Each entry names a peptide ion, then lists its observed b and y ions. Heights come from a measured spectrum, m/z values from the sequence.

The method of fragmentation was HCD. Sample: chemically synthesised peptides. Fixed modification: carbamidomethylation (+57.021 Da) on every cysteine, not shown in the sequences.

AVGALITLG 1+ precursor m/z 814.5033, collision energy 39
* 171.1128/12% <b2>
* 189.1234/9% <y2>
* 228.1343/60% <b3>
* 290.1711/8% <y3>
* 299.1714/100% <b4>
* 403.2551/2% <y4>
* 412.2554/85% <b5>
* 525.3395/11% <b6>
* 626.3872/9% <b7>

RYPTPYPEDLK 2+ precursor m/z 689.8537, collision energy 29
* 147.1128/27% <y1>
* 260.1969/50% <y2>
* 308.1661/2% <b5++>
* 320.1717/6% <b2>
* 375.2238/11% <y3>
* 438.2242/2% <b7++>
* 504.2664/2% <y4>
* 518.2722/14% <b4>
* 560.2589/5% <b9++>
* 601.3192/28% <y5>
* 764.3825/2% <y6>
* 778.3882/54% <b6>
* 861.4352/9% <y7>
* 1004.4836/14% <b8>
* 1059.5356/5% <y9>
* 1119.5105/100% <b9>
* 1222.5990/3% <y10>
* 1232.5946/17% <b10>

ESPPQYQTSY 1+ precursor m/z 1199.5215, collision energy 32
* 182.0812/2% <y1>
* 269.1132/3% <y2>
* 314.1347/1% <b3>
* 370.1609/3% <y3>
* 411.1874/2% <b4>
* 498.2195/2% <y4>
* 539.2460/2% <b5>
* 661.2828/2% <y5>
* 702.3093/7% <b6>
* 830.3679/4% <b7>
* 886.3941/12% <y7>
* 931.4156/2% <b8>
* 983.4469/100% <y8>

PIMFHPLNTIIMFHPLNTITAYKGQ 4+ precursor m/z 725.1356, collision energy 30
* 147.0764/36% <y1>
* 204.0979/8% <y2>
* 211.1441/100% <b2>
* 313.6596/17% <b5++>
* 332.1928/73% <y3>
* 334.1741/7% <y6++>
* 342.1846/21% <b3>
* 362.1860/16% <b6++>
* 418.7280/31% <b7++>
* 475.7495/31% <b8++>
* 489.2530/16% <b4>
* 495.2562/47% <y4>
* 526.2733/51% <b9++>
* 564.9633/9% <b14+++>
* 566.2933/28% <y5>
* 582.8154/27% <b10++>
* 597.3142/3% <b15+++>
* 603.3299/27% <y11++>
* 626.3119/84% <b5>
* 635.0089/5% <b16+++>
* 639.3574/19% <b11++>
* 667.3409/85% <y6>
* 671.8593/9% <y12++>
* 673.0232/8% <b17+++>
* 704.8776/7% <b12++>
* 706.7057/12% <b18+++>
* 723.3647/5% <b6>
* 745.3936/5% <y13++>
* 758.0768/6% <y20+++>
* 778.0830/4% <b20+++>
* 778.4118/20% <b13++>
* 780.4250/9% <y7>
* 803.7631/6% <y21+++>
* 810.9138/14% <y14++>
* 836.4487/8% <b7>
* 846.9413/10% <b14++>
* 867.4558/27% <y15++>
* 881.4727/9% <y8>
* 896.4661/17% <y23+++>
* 923.9979/9% <y16++>
* 934.1608/9% <y24+++>
* 950.4917/9% <b8>
* 974.5217/6% <y17++>
* 995.5156/15% <y9>
* 1009.0312/9% <b17++>
* 1031.5431/14% <y18++>
* 1051.5393/30% <b9>
* 1059.5551/24% <b18++>
* 1088.0852/4% <y19++>
* 1108.5997/6% <y10>
* 1136.6116/13% <y20++>
* 1164.6234/13% <b10>
* 1166.6208/7% <b20++>
* 1202.1394/6% <b21++>
* 1205.6525/33% <y11>
* 1277.7075/6% <b11>
* 1342.7114/5% <y12>
* 1408.7479/5% <b12>
* 1489.7798/3% <y13>
* 1555.8164/5% <b13>

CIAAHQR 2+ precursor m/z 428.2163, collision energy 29
* 175.1190/16% <y1>
* 256.1404/2% <y4++>
* 274.1220/14% <b2>
* 291.6590/7% <y5++>
* 303.1775/8% <y2>
* 345.1591/9% <b3>
* 348.2010/4% <y6++>
* 440.2365/13% <y3>
* 511.2736/24% <y4>
* 582.3107/100% <y5>
* 681.3137/5% <b6>
* 695.3947/7% <y6>

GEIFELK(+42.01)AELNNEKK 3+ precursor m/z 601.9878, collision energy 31
* 147.1128/9% <y1>
* 187.0713/45% <b2>
* 275.2078/10% <y2>
* 300.1554/19% <b3>
* 404.2504/3% <y3>
* 518.2933/3% <y4>
* 558.3064/28% <y9++>
* 614.8484/51% <y10++>
* 632.3362/15% <y5>
* 679.3698/38% <y11++>
* 745.4203/23% <y6>
* 752.9039/100% <y12++>
* 809.4460/34% <y13++>
* 874.4629/31% <y7>
* 945.5000/75% <y8>
* 1115.6055/28% <y9>
* 1228.6896/17% <y10>
* 1357.7322/8% <y11>

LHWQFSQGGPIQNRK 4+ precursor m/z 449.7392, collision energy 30
* 147.1128/16% <y1>
* 251.1503/55% <b2>
* 252.4889/2% <y6+++>
* 273.1613/2% <y4++>
* 283.1477/2% <b4++>
* 303.2139/5% <y2>
* 329.7034/2% <y5++>
* 333.1894/2% <y9+++>
* 378.2298/43% <y6++>
* 400.1979/6% <b6++>
* 406.7405/24% <y7++>
* 417.2568/25% <y3>
* 435.2512/100% <y8++>
* 437.2296/30% <b3>
* 499.2805/19% <y9++>
* 542.7965/30% <y10++>
* 545.3154/78% <y4>
* 565.2881/52% <b4>
* 616.3307/2% <y11++>
* 658.3995/17% <y5>
* 712.3566/19% <b5>
* 755.4523/17% <y6>
* 799.3886/4% <b6>
* 812.4737/10% <y7>
* 869.4952/23% <y8>

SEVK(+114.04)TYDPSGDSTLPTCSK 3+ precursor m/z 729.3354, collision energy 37
* 147.1128/3% <y1>
* 217.0819/40% <b2>
* 234.1448/7% <y2>
* 296.6416/6% <y5++>
* 316.1503/4% <b3>
* 353.1836/1% <y6++>
* 394.1755/24% <y3>
* 495.2232/15% <y4>
* 558.2882/5% <b4>
* 592.2759/100% <y5>
* 625.2901/1% <y12++>
* 659.3359/1% <b5>
* 705.3600/13% <y6>
* 806.4077/6% <y7>
* 822.3992/1% <b6>
* 893.4397/7% <y8>
* 937.4261/3% <b7>
* 1008.4666/2% <y9>
* 1065.4882/7% <y10>
* 1152.5201/4% <y11>
* 1249.5729/5% <y12>

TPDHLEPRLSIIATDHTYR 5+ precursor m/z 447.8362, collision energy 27
* 175.1190/12% <y1>
* 199.1077/1% <b2>
* 226.1004/3% <b4++>
* 282.6425/3% <b5++>
* 288.6481/23% <y4++>
* 326.1664/1% <y8+++>
* 338.1823/8% <y2>
* 346.1616/6% <y5++>
* 347.1638/4% <b6++>
* 396.6854/15% <y6++>
* 432.2039/47% <y7++>
* 439.2299/27% <y3>
* 451.1936/6% <b4>
* 458.2576/1% <b12+++>
* 488.7460/15% <y8++>
* 514.9511/100% <y13+++>
* 515.6192/29% <b14+++>
* 530.2827/41% <b9++>
* 557.9653/13% <y14+++>
* 564.2776/4% <b5>
* 573.7988/15% <b10++>
* 576.2889/10% <y4>
* 595.6600/21% <y15+++>
* 630.3408/17% <b11++>
* 641.3463/18% <y16+++>
* 679.6886/8% <y17+++>
* 686.8828/4% <b12++>
* 691.3158/5% <y5>
* 722.4014/3% <b13++>
* 723.3966/3% <y12++>
* 771.9230/3% <y13++>
* 792.3635/5% <y6>
* 863.4006/3% <y7>
* 892.9863/1% <y15++>

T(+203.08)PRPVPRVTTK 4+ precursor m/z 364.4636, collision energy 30
* 147.1128/18% <y1>
* 384.2400/9% <y10+++>
* 449.2794/4% <y8++>
* 527.3300/2% <y9++>
* 553.8195/12% <b8++>
* 575.8564/100% <y10++>
* 701.4304/16% <y6>
* 897.5516/10% <y8>

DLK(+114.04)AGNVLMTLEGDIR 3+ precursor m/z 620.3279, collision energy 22
* 175.1190/10% <y1>
* 229.1183/12% <b2>
* 288.2030/16% <y2>
* 351.6927/8% <y6++>
* 357.1825/12% <b6++>
* 402.2165/12% <y7++>
* 403.2299/5% <y3>
* 406.7167/9% <b7++>
* 460.2514/43% <y4>
* 463.2587/23% <b8++>
* 467.7368/13% <y8++>
* 471.2562/20% <b3>
* 524.2788/5% <y9++>
* 528.7789/13% <b9++>
* 542.2933/9% <b4>
* 579.3028/26% <b10++>
* 589.2940/100% <y5>
* 635.8448/8% <b11++>
* 694.8638/7% <y13++>
* 700.3661/17% <b12++>
* 702.3781/43% <y6>
* 713.3577/8% <b6>
* 728.8768/6% <b13++>
* 803.4258/83% <y7>
* 812.4261/47% <b7>
* 815.9327/39% <y14++>
* 925.5101/35% <b8>
* 934.4662/65% <y8>
* 1047.5503/10% <y9>
* 1056.5507/18% <b9>
* 1157.5983/16% <b10>

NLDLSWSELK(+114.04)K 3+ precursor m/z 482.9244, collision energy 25
* 147.1128/6% <y1>
* 228.1343/47% <b2>
* 343.1612/15% <b3>
* 359.7083/11% <y5++>
* 389.2507/20% <y2>
* 452.7480/17% <y6++>
* 456.2453/8% <b4>
* 496.2640/20% <y7++>
* 502.3347/25% <y3>
* 543.2773/10% <b5>
* 552.8060/18% <y8++>
* 610.3195/49% <y9++>
* 631.3774/33% <y4>
* 666.8615/37% <y10++>
* 718.4094/100% <y5>
* 904.4887/34% <y6>
* 991.5207/41% <y7>